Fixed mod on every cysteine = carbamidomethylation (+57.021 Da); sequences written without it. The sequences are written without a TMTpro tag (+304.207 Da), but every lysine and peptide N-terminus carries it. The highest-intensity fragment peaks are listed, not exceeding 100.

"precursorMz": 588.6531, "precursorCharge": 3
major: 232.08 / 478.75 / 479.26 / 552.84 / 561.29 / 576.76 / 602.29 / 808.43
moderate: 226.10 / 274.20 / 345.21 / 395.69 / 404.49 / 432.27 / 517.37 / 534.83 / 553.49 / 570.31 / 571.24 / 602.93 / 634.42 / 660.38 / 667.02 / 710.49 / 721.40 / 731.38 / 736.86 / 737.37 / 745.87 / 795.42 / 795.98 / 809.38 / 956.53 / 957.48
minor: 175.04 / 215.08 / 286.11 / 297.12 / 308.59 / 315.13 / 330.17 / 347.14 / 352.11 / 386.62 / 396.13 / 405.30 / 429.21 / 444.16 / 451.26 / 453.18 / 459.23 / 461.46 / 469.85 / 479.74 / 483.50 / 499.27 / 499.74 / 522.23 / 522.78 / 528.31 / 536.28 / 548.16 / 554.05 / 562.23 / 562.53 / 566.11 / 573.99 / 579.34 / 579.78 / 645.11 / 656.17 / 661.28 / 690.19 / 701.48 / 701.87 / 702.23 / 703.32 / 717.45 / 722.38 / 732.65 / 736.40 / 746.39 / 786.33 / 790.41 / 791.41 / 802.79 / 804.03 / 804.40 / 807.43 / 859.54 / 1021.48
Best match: VTESSPQAVESAVR
Assignment confidence: 99%
Calculated monoisotopic mass: 1762.9386 Da
Mass error: -0.6 ppm
Share of listed intensity explained: 58%
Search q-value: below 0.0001
Protein match: Carbon monoxide oxidation accessory protein CoxG (KY5_4251, A0A291QC30)
Species: Streptomyces formicae
Observed mass: 1762.937 Da
Fragment matches: 175.04: y1, 274.20: y2, 345.21: y3, 432.27: y4, 561.29: y5, 660.38: y6, 731.38: y7, 859.54: y8, 956.53: y9, 478.75: y9++, 522.23: y10++, 634.42: b3, 721.40: b4, 808.43: b5, 517.37: b7++, 552.84: b8++, 602.29: b9++, 667.02: b10++, 710.49: b11++, 745.87: b12++, 795.42: b13++, 790.41: b5-H2O, 737.37: b12-H2O++ or b12-NH3++, 562.23: y5 13C, 661.28: y6 13C, 722.38: b4 13C, 791.41: b5-H2O 13C, 809.38: b5 13C, 957.48: y9 13C

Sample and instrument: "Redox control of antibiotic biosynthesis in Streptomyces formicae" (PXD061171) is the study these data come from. Biological source: Streptomyces formicae. Experimental condition: material: whole-cell biomass; medium: SFM agar; time: 5 days growth. Cleaved with trypsin. MS instrument: Orbitrap Eclipse | fragmentation: CID. Expect fragment mass errors of up to 0.5 m/z.